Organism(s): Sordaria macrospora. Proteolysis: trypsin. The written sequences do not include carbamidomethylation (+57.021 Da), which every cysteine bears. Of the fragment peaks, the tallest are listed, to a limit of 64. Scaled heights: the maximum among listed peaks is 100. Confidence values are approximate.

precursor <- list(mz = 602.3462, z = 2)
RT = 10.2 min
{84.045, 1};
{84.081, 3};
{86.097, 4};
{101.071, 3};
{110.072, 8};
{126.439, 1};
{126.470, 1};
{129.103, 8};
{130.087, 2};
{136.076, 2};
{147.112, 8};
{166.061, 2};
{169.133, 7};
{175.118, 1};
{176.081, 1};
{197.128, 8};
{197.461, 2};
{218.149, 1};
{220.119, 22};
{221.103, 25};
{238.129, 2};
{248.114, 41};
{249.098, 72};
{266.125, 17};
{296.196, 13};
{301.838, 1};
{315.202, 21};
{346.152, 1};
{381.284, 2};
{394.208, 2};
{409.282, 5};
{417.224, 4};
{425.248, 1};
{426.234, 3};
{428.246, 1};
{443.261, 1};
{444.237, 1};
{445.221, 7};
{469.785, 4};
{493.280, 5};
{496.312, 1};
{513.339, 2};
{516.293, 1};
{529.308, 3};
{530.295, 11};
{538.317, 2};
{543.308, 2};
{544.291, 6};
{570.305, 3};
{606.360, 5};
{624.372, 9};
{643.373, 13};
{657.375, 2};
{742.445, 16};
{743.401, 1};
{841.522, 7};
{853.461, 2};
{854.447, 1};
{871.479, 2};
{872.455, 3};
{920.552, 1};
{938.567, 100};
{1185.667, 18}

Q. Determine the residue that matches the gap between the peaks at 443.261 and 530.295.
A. It works out to 87.034, which fits serine (S) (residue mass 87.032).

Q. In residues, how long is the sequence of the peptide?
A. Length: 11 residues.

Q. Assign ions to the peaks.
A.
- 147.112: y(1) +K
- 218.149: y(2) +A
- 315.202: y(3) +P
- 443.261: y(4) +Q
- 530.295: y(5) +S
- 643.373: y(6) +I
- 742.445: y(7) +V
- 841.522: y(8) +V
- 938.567: y(9) +P
- 469.785: y(9)++
- 538.317: y(10)++ +H
- 266.125: b(2) +QH
- 129.103: y(1)-H2O
- 130.087: y(1)-NH3
- 425.248: y(4)-H2O
- 426.234: y(4)-NH3
- 920.552: y(9)-H2O
- 529.308: y(10)-H2O++
- 248.114: b(2)-H2O
- 249.098: b(2)-NH3
- 346.152: b(3)-NH3
- 444.237: b(4)-H2O
- 445.221: b(4)-NH3
- 543.308: b(5)-H2O
- 544.291: b(5)-NH3
- 657.375: b(6)-NH3
- 871.479: b(8)-H2O
- 872.455: b(8)-NH3
- 101.071: a(1)
- 238.129: a(2)
- 169.133: int(PV-CO)
- 197.128: int(PV)
- 296.196: int(PVV)
- 409.282: int(PVVI)
- 496.312: int(PVVIS)
- 624.372: int(PVVISQ)
- 84.045: immonium Q-NH3
- 84.081: immonium K-NH3
- 86.097: immonium L/I
- 110.072: immonium H

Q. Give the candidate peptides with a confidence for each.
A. QHPVVISQPAK (prob. 99%)

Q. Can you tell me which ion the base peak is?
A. m/z 938.567: y(9), the last 9 residues (PVVISQPAK), charge 1+.

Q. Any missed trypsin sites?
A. The peptide contains none.

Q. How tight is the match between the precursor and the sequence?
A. That is an error of +0.6 ppm, since the calculated m/z is 602.3459.